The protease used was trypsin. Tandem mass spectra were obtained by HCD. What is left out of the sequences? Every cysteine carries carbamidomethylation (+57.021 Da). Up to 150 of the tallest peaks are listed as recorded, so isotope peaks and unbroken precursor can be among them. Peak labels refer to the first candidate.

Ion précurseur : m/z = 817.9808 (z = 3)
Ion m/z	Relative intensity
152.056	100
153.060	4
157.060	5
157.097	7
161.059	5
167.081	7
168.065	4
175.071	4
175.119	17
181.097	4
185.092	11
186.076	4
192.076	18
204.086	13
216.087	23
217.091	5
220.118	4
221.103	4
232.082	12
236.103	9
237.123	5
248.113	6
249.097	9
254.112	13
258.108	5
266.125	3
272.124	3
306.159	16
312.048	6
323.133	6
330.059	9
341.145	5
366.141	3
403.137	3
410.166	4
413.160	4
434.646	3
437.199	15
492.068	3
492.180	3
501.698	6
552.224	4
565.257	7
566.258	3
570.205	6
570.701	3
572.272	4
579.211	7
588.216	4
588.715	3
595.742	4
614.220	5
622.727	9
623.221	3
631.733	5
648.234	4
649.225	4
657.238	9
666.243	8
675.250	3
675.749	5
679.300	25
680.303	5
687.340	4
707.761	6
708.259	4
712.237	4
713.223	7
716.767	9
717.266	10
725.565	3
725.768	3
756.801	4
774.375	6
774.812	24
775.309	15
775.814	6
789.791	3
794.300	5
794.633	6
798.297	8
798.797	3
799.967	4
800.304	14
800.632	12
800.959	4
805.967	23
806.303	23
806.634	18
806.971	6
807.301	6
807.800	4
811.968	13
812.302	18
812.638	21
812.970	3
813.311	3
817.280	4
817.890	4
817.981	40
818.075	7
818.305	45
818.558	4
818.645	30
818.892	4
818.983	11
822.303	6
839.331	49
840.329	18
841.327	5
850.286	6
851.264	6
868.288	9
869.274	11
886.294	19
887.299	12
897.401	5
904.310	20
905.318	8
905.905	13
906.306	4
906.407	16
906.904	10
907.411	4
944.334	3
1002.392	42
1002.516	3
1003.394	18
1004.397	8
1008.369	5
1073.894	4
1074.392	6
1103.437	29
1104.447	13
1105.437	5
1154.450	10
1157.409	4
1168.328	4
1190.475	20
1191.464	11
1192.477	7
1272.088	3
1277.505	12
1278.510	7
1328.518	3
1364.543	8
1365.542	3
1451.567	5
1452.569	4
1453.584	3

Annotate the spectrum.
157.060 (int. SS-H2O), 157.097 (int. SP-CO), 167.081 (int. SP-H2O), 175.071 (int. SS), 175.119 (y1), 185.092 (int. SP), 248.113 (b2-H2O), 249.097 (b2-NH3), 254.112 (int. SSP-H2O), 266.125 (b2), 272.124 (int. SSP), 306.159 (y2), 403.137 (int. CNQ), 413.160 (b3), 437.199 (y3), 492.180 (b9-H2O²⁺), 501.698 (y7²⁺), 552.224 (y8²⁺), 565.257 (y4), 566.258 (y4 M+1), 579.211 (b11-H2O²⁺), 588.216 (b11²⁺), 588.715 (b11²⁺ M+1), 595.742 (y9²⁺), 622.727 (b12-H2O²⁺), 631.733 (b12²⁺), 666.243 (b13-H2O²⁺), 675.250 (b13²⁺), 675.749 (b13²⁺ M+1), 679.300 (y5), 680.303 (y5 M+1), 712.237 (b6-H2O), 713.223 (b6-NH3), 716.767 (b14-H2O²⁺), 717.266 (b14-H2O²⁺ M+1), 725.768 (b14²⁺), 774.812 (y13²⁺), 775.309 (y13²⁺ M+1), 775.814 (y13²⁺ M+2), 798.297 (b15-H2O²⁺), 798.797 (b15-H2O²⁺ M+1), 811.968 (precursor-H2O³⁺), 812.302 (precursor-H2O³⁺ M+1), 812.638 (precursor-H2O³⁺ M+2), 812.970 (precursor-H2O³⁺ M+3), 817.981 (precursor³⁺), 822.303 (y6-NH3), 839.331 (y6), 840.329 (y6 M+1), 841.327 (y6 M+2), 886.294 (b8-H2O), 887.299 (b8-H2O M+1), 904.310 (b8), 905.318 (b8 M+1), 944.334 (b17²⁺), 1002.392 (y7), 1003.394 (y7 M+1), 1004.397 (y7 M+2), 1008.369 (b18²⁺), 1073.894 (b19²⁺), 1074.392 (b19²⁺ M+1), 1103.437 (y8), 1104.447 (y8 M+1), 1157.409 (b11-H2O), 1190.475 (y9), 1277.505 (y10), 1278.510 (y10 M+1), 1364.543 (y11), 1365.542 (y11 M+1), 1451.567 (y12), 1452.569 (y12 M+1), 1453.584 (y12 M+2)

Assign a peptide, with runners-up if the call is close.
QHM(+15.99)DSDSSPSSSSTYCNQMMR
Match probability: 99%
Other contenders: none close

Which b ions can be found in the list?
b2, b3, b8, b11, b12, b13, b14, b17, b18 and b19.

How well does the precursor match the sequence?
Theoretical m/z = 817.9805, thus error = +0.4 ppm.